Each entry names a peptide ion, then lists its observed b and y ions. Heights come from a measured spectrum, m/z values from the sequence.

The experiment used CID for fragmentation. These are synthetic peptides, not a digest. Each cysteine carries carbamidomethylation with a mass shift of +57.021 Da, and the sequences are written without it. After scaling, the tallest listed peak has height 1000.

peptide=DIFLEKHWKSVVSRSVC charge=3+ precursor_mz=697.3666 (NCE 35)
229.118	64 b_2
261.129	31 y_4²⁺
278.117	9 y_2
354.179	3 y_6²⁺
365.149	4 y_3
376.187	150 b_3
403.713	5 y_7²⁺
442.237	11 b_7²⁺
447.229	6 y_8²⁺
489.271	55 b_4
511.277	128 y_9²⁺
521.250	90 y_4
535.277	73 b_8²⁺
599.324	416 b_9²⁺
604.316	210 y_10²⁺
608.282	268 y_5
618.313	116 b_5
642.840	130 b_10²⁺
672.846	476 y_11²⁺
707.350	497 y_6
736.893	188 y_12²⁺
741.909	239 b_12²⁺
746.408	28 b_6
785.425	58 b_13²⁺
801.414	444 y_13²⁺
806.419	297 y_7
857.956	580 y_14²⁺
863.475	63 b_14²⁺
883.467	31 b_7
893.451	943 y_8
906.991	29 b_15²⁺
931.491	1000 y_15²⁺
956.526	551 b_16²⁺
1021.546	98 y_9
1069.547	160 b_8
1197.641	14 b_9
1207.625	46 y_10
1284.674	2 b_10
1344.684	18 y_11
1383.742	1 b_11
1472.779	1 y_12
1482.810	1 b_12
1569.842	1 b_13

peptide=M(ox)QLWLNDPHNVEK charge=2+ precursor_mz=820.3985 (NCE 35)
276.101	117 b_2
276.155	117 y_2
362.193	1 y_6²⁺
375.224	32 y_3
389.185	272 b_3
489.267	61 y_4
533.270	6 y_9²⁺
575.265	152 b_4
576.269	23 b_9²⁺
626.309	33 y_10²⁺
626.326	33 y_5
633.290	13 b_10²⁺
682.824	83 b_11²⁺
682.852	83 y_11²⁺
688.349	155 b_5
723.378	1000 y_6
747.346	108 b_12²⁺
802.392	245 b_6
838.405	110 y_7
917.419	448 b_7
952.448	314 y_8
1014.471	3 b_8
1065.532	401 y_9
1151.530	73 b_9
1251.612	400 y_10
1265.573	65 b_10
1364.642	252 b_11
1364.696	252 y_11
1492.754	11 y_12
1493.684	47 b_12

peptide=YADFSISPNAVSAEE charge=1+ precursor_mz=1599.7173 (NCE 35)
497.203	6 b_4
534.241	17 y_5
584.235	18 b_5
605.278	22 y_6
697.319	22 b_6
719.321	30 y_7
784.351	48 b_7
816.373	1000 y_8
881.404	9 b_8
903.405	957 y_9
995.447	49 b_9
1016.490	99 y_10
1066.484	145 b_10
1103.521	159 y_11
1165.552	564 b_11
1250.590	122 y_12
1252.584	191 b_12
1323.622	194 b_13
1365.617	85 y_13
1436.654	16 y_14
1452.664	366 b_14

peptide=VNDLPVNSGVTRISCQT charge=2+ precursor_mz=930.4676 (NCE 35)
329.146	189 b_3
408.155	58 y_3
442.230	145 b_4
495.187	109 y_4
511.258	11 y_9²⁺
539.282	39 b_5
608.271	58 y_5
638.351	70 b_6
661.330	19 y_12²⁺
683.378	50 b_13²⁺
709.856	896 y_13²⁺
726.894	45 b_14²⁺
752.394	71 b_7
764.372	243 y_6
766.398	361 y_14²⁺
806.909	130 b_15²⁺
823.912	59 y_15²⁺
839.426	97 b_8
865.420	291 y_7
870.939	898 b_16²⁺
880.933	89 y_16²⁺
896.447	48 b_9
964.488	49 y_8
995.516	83 b_10
1021.510	236 y_9
1096.563	64 b_11
1108.542	298 y_10
1222.584	317 y_11
1252.664	190 b_12
1321.653	72 y_12
1365.749	439 b_13
1418.706	1000 y_13
1452.781	186 b_14
1531.790	18 y_14
1612.811	113 b_15
1646.817	17 y_15

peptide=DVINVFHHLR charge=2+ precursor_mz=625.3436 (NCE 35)
175.119	8 y_1
215.103	91 b_2
288.203	234 y_2
328.187	73 b_3
355.198	55 y_5²⁺
404.732	41 y_6²⁺
413.216	31 b_7²⁺
425.262	475 y_3
442.230	183 b_4
461.754	360 y_7²⁺
481.746	16 b_8²⁺
518.296	826 y_8²⁺
538.288	25 b_9²⁺
541.298	232 b_5
562.321	554 y_4
567.830	532 y_9²⁺
688.366	63 b_6
709.389	1000 y_5
808.458	311 y_6
825.425	220 b_7
922.501	509 y_7
962.484	133 b_8
1035.585	108 y_8
1075.568	162 b_9

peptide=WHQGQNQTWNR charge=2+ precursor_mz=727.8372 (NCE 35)
289.162	32 y_2
319.146	1 b_5²⁺
324.146	575 b_2
376.167	1 b_6²⁺
440.196	2 b_7²⁺
452.204	172 b_3
475.241	85 y_3
502.239	5 y_8²⁺
509.226	14 b_4
566.268	31 y_9²⁺
576.289	102 y_4
634.798	417 y_10²⁺
637.284	62 b_5
640.781	9 b_10²⁺
704.347	76 y_5
751.327	35 b_6
818.390	126 y_6
879.386	65 b_7
946.449	50 y_7
980.433	49 b_8
1003.470	499 y_8
1131.529	1000 y_9
1166.513	46 b_9
1268.588	11 y_10
1280.556	35 b_10

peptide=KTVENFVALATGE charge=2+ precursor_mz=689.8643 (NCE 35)
205.082	58 y_2
230.150	7 b_2
306.130	250 y_3
329.218	7 b_3
360.190	19 b_6²⁺
377.167	381 y_4
445.243	8 b_8²⁺
458.261	26 b_4
490.251	194 y_5
501.785	84 b_9²⁺
537.303	254 b_10²⁺
561.288	310 y_6
572.304	40 b_5
587.827	506 b_11²⁺
616.338	214 b_12²⁺
660.356	99 y_7
719.372	83 b_6
807.425	34 y_8
818.441	378 b_7
889.478	353 b_8
921.468	20 y_9
1002.562	1000 b_9
1050.510	18 y_10
1073.599	644 b_10
1149.579	6 y_11
1174.647	142 b_11
1231.668	34 b_12
1250.626	3 y_12